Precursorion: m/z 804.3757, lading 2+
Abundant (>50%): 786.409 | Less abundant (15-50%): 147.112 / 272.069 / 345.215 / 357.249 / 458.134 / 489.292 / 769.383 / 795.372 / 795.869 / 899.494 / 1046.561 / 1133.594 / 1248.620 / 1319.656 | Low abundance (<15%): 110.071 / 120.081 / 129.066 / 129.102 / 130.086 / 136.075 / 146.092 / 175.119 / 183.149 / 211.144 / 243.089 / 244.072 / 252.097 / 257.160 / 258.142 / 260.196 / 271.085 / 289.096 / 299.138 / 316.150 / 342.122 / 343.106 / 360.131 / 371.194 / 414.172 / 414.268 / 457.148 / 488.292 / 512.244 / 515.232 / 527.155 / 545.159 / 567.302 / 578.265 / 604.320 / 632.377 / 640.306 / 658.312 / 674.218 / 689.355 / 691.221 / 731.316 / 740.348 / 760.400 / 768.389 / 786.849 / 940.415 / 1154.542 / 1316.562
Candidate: QC(+57.02)ADSFIPREEQK
Confidence: 99%
Elemental formula: C67H106N20O24S | Explained intensity: 61% | Bond coverage: 9 of 12 | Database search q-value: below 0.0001 | Protein: Gag protein (gag, Q7TQ39) | Stretches of unproven order: R9-Q12
Assigned peaks:
* 120.081 = immonium F
* 129.102 = y1-H2O
* 130.086 = y1-NH3
* 147.112 = y1
* 183.149 = int. IP-CO
* 211.144 = int. IP
* 257.160 = y2-H2O
* 258.142 = y2-NH3
* 271.085 = b2-H2O
* 272.069 = b2-NH3
* 289.096 = b2
* 342.122 = b3-H2O
* 343.106 = b3-NH3
* 360.131 = b3
* 457.148 = b4-H2O
* 458.134 = b4-NH3
* 512.244 = int. PREE
* 567.302 = y9²⁺
* 640.306 = int. PREEQ
* 689.355 = y5
* 740.348 = y12²⁺
* 769.383 = y6-NH3
* 786.409 = y6
* 795.372 = prec-H2O²⁺
* 795.869 = prec-NH3²⁺
* 899.494 = y7
* 1046.561 = y8
* 1133.594 = y9
* 1248.620 = y10
* 1316.562 = b11-NH3
* 1319.656 = y11

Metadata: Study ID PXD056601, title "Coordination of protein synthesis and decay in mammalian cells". The sample originates from Mus musculus. The peptides result from digestion with trypsin. Instrument = Orbitrap Exploris 480; fragmentation = HCD.